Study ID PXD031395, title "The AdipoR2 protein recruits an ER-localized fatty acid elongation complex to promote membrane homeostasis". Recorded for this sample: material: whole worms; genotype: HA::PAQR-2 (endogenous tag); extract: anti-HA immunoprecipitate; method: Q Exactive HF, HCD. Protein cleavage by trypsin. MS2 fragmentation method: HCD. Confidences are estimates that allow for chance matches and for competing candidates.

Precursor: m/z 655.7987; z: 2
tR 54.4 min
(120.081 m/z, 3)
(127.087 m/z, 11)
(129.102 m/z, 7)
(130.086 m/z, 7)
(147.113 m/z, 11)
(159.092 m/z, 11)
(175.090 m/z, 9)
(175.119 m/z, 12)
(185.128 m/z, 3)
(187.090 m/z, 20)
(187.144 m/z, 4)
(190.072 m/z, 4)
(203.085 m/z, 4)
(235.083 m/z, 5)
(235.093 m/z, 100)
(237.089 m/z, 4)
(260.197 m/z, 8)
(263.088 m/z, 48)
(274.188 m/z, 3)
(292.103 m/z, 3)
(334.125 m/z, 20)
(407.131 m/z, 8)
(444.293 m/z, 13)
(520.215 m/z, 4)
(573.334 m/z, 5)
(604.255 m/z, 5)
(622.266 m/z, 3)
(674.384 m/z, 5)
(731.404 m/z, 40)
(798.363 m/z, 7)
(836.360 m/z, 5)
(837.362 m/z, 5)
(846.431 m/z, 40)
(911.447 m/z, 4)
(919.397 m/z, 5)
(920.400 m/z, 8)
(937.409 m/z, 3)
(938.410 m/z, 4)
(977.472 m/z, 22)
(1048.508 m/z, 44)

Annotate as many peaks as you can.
{"y1 +R": 175.119, "y2 +V": 274.188, "y4 +GL": 444.293, "y5 +E": 573.334, "y6 +T": 674.384, "y7 +G": 731.404, "y8 +D": 846.431, "y9 +M": 977.472, "y10 +A": 1048.508, "b2 +C(+45.99)I": 263.088, "b3 +A": 334.125, "a2": 235.093, "int(AM-CO)": 175.090, "int(IA)": 185.128, "int(AM)": 203.085}

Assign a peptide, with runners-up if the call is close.
C(+45.99)IAMDGTEGLVR
ID confidence: 0.99
Other contenders: -

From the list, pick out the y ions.
y1, y2, y4, y5, y6, y7, y8, y9 and y10.

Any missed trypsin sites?
No missed sites.

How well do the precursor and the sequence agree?
The error is 0.0 ppm, given a calculated m/z of 655.7987.